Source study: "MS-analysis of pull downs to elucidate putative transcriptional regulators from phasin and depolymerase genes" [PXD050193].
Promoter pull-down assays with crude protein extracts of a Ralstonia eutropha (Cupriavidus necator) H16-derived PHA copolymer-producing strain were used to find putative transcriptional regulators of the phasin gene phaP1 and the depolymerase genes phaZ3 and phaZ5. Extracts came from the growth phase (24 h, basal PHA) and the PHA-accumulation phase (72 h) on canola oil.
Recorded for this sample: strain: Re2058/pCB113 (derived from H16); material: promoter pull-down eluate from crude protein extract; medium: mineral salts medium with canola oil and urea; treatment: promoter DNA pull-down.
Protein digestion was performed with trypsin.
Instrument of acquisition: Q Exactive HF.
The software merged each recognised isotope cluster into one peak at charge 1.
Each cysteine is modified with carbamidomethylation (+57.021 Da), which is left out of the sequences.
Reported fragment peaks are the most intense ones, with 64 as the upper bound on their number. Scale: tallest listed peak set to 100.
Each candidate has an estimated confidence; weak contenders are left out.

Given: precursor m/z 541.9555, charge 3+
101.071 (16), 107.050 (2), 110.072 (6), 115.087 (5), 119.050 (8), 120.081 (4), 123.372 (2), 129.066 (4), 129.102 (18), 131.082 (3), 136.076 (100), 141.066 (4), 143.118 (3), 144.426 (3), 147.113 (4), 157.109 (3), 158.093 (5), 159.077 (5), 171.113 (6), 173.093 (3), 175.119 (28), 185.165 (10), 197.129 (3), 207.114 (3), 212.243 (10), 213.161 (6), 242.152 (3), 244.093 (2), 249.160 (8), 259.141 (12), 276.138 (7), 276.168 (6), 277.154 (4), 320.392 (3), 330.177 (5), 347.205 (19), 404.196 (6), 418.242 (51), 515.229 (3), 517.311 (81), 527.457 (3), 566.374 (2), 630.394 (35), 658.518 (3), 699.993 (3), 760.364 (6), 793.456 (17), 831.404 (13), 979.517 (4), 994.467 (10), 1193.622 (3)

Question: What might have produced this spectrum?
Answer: {"M[Oxidation]KQLQDAYIVAATR": 0.99}

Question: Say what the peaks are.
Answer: immonium Q = 101.071 | immonium Y = 136.076 | int(VA-CO) = 143.118 | y1-H2O = 157.109 | y1-NH3 = 158.093 | int(VA) = 171.113 | int(AT) = 173.093 | y1 = 175.119 | int(IV-CO) = 185.165 | int(IV) = 213.161 | int(QL) = 242.152 | int(QD) = 244.093 | int(YI-CO) = 249.160 | b4++ = 259.141 | b2 = 276.138 | y2 = 276.168 | int(YI) = 277.154 | y3-NH3 = 330.177 | y3 = 347.205 | b3 = 404.196 | y4 = 418.242 | y5 = 517.311 | y6 = 630.394 | b6 = 760.364 | y7 = 793.456 | b7 = 831.404 | y9 = 979.517 | b8 = 994.467

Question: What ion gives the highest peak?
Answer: Identity of m/z 136.076: immonium Y - the immonium ion of tyrosine.

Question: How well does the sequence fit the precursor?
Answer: -0.2 ppm, based on a calculated m/z of 541.9556.